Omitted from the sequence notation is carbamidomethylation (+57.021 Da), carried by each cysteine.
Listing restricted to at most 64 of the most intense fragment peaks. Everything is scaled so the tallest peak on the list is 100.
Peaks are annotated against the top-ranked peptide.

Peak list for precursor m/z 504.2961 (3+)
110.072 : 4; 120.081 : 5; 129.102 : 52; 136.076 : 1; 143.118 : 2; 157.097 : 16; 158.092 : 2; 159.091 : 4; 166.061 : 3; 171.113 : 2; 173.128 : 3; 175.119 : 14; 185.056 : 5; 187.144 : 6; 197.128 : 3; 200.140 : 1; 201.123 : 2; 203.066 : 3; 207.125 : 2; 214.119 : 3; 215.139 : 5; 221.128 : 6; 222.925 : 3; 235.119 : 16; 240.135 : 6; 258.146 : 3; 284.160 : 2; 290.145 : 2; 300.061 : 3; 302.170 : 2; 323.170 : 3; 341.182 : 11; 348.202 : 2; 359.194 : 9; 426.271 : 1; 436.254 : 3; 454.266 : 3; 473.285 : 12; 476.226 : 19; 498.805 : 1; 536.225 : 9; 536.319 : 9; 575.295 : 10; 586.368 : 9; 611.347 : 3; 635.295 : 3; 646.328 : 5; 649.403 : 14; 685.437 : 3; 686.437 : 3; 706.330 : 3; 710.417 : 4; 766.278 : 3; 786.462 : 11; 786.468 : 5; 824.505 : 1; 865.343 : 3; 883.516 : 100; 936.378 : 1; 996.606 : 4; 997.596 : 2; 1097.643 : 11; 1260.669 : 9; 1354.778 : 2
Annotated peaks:
175.12	y1 +R
536.32	y4 +YVV
649.40	y5 +L
786.46	y6 +H
883.52	y7 +P
996.61	y8 +L
498.81	y8(2+)
1097.64	y9 +T
1354.78	y12 +GSI
157.10	b2 +GV
214.12	b3 +G
158.09	y1-17
129.10	a2
173.13	internal SI-28
187.14	internal IT-28
197.13	internal IT-18
201.12	internal SI
207.13	internal PH-28
215.14	internal IT
235.12	internal PH
240.14	internal GSI-18
258.15	internal GSI
284.16	internal SIT-18
302.17	internal SIT
348.20	internal LPH
359.19	internal GSIT
110.07	imm. H
136.08	imm. Y
Likeliest peptide: GVGSITLPHLYVVR
Match probability: 99%
Calculated monoisotopic mass: 1509.8667 Da; Intensity explained: 65%; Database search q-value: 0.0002; Protein match: Protein transport protein SEC24 (BJF96_g10004, A0A2J8DY81); Residues: 902-915

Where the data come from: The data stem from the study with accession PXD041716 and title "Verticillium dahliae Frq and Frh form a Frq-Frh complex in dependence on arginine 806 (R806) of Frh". The sample derives from Verticillium dahliae JR2. The digest was prepared with trypsin. Analysis was carried out on Q Exactive HF. Multiply charged fragments may be listed at their singly charged m/z, since the data were charge-deconvoluted.